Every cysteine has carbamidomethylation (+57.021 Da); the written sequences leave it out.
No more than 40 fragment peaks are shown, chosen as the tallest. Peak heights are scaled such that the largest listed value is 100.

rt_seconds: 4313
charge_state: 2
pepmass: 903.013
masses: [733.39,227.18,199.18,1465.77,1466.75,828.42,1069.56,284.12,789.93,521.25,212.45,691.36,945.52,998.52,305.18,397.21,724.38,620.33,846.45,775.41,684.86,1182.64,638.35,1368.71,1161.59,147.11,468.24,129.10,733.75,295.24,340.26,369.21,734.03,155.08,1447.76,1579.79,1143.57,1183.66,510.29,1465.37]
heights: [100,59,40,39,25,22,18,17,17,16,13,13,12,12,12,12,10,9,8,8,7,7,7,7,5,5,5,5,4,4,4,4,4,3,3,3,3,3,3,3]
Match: LLLPGELAK[+42.0106]HAVSEGTK
Match probability: 99%
Alternative assignments: nothing close
Chemical formula: C81H137N21O25
Matched intensity: 81%
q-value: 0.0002
Precursor neutral mass: 1804.011 Da
Fragment matches:
129.10: y1-H2O
147.11: y1
155.08: int(PG)
199.18: a2
227.18: b2
284.12: int(PGE)
305.18: y3
340.26: b3
397.21: int(LPGE)
468.24: int(PGELA)
521.25: y5
620.33: y6
638.35: int(PGELAK[+42.0106])
684.86: y13^2
691.36: y7
724.38: y14-H2O^2
733.39: y14^2
789.93: y15^2
828.42: y8
998.52: y9
1069.56: y10
1182.64: y11
1368.71: y13
1447.76: y14-H2O
1465.77: y14

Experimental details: The sample was obtained from Mus musculus. Cleavage enzyme: trypsin. The peptides were measured on Q Exactive HF.